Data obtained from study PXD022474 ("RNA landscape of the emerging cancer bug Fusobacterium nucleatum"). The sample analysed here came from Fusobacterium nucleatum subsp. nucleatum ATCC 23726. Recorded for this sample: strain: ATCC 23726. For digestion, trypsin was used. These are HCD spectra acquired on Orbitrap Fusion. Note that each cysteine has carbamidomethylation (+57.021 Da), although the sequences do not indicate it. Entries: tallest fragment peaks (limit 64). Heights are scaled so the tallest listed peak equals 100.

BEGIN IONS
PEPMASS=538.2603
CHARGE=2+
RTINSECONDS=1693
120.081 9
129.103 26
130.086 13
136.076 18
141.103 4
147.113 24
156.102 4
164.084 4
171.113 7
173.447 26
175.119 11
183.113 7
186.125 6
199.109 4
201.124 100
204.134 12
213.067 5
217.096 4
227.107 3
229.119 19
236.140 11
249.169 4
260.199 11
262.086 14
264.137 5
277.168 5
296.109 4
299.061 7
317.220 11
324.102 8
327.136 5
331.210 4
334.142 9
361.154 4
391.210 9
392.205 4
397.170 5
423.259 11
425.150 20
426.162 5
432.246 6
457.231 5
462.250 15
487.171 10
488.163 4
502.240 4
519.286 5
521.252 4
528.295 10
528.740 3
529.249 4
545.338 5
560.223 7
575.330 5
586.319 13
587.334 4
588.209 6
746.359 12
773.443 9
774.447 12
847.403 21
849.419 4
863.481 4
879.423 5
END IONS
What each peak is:
- 129.103: y1-H2O
- 130.086: y1-NH3
- 136.076: Y immonium
- 147.113: y1
- 201.124: a2
- 229.119: b2
- 260.199: y2
- 423.259: y3
- 425.150: internal TCY
- 529.249: precursor-H2O++
- 586.319: y4
- 588.209: internal TCYY
- 746.359: y5
- 847.403: y6
Peptide matches:
1) DLTCYYIK: 0.99
PTMs: only the fixed ones
Chemical formula: C49H74N10O15S
Mass error: +0.4 ppm
Intensity explained: 47%
Bond coverage: 6 of 7
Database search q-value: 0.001
Source protein: Peptidase M16 inactive domain protein (HMPREF0397_0164, D5RAC9)
Residues: 84-91
Taxon: Fusobacterium nucleatum
Order taken from the database: D1-L2